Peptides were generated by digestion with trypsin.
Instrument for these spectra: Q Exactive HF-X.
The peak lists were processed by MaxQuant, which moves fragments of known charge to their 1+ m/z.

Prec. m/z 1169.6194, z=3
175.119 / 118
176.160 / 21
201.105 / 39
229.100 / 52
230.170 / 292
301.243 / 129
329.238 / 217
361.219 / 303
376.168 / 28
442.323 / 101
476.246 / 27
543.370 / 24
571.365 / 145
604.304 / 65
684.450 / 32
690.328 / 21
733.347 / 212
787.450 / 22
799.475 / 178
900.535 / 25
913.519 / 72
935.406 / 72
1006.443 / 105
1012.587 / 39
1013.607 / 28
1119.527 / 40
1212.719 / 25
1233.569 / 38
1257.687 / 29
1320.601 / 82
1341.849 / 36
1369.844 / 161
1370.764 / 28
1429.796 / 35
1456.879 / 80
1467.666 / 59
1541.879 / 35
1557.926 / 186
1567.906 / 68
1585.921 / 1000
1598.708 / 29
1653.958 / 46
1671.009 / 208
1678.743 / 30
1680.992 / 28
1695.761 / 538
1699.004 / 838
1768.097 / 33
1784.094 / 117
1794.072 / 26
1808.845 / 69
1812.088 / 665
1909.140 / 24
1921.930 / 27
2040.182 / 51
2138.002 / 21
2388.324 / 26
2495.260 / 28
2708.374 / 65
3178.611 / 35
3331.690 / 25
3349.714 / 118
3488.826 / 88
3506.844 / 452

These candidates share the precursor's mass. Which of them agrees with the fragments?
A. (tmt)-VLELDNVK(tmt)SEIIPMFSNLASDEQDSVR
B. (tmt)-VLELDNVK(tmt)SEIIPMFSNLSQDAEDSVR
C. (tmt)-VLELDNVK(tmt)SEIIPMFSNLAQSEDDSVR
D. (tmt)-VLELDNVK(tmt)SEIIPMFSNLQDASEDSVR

Option A: (tmt)-VLELDNVK(tmt)SEIIPMFSNLASDEQDSVR. Series b and y, matched ions: 34 for A, 31 for B, 32 for C and 31 for D.

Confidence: high
Explained peaks: 1585.92 [b10], 1699.00 [b11], 1812.09 [b12], 1695.76 [y15], 3506.84 [prec], 361.22 [y3], 230.17 [cleaved tag], 329.24 [b1], 733.35 [y6], 1671.01 [a11], 1557.93 [a10], 799.48 [b5], 1369.84 [b8], 571.37 [b3], 301.24 [a1], 175.12 [y1], 1784.09 [a12], 1006.44 [y9], 442.32 [b2], 1320.60 [y12], 1456.88 [b9], 913.52 [b6], 935.41 [y8], 1808.85 [y16], 1567.91 [b10-H2O], 604.30 [y5], 2708.37 [y22], 1467.67 [y13], 229.10 [int PM], 2040.18 [b14], 1119.53 [y10], 201.11 [int PM-CO], 1012.59 [b7], 1233.57 [y11], 1341.85 [a8], 3178.61 [y26], 684.45 [b4], 1678.74 [y15-NH3], 1598.71 [y14], 376.17 [int PMF], 2495.26 [y20], 1680.99 [b11-H2O], 476.25 [y4], 1921.93 [y17], 2388.32 [b17], 1794.07 [b12-H2O], 1909.14 [b13], 543.37 [a3], 690.33 [int PMFSNL], 2138.00 [y19]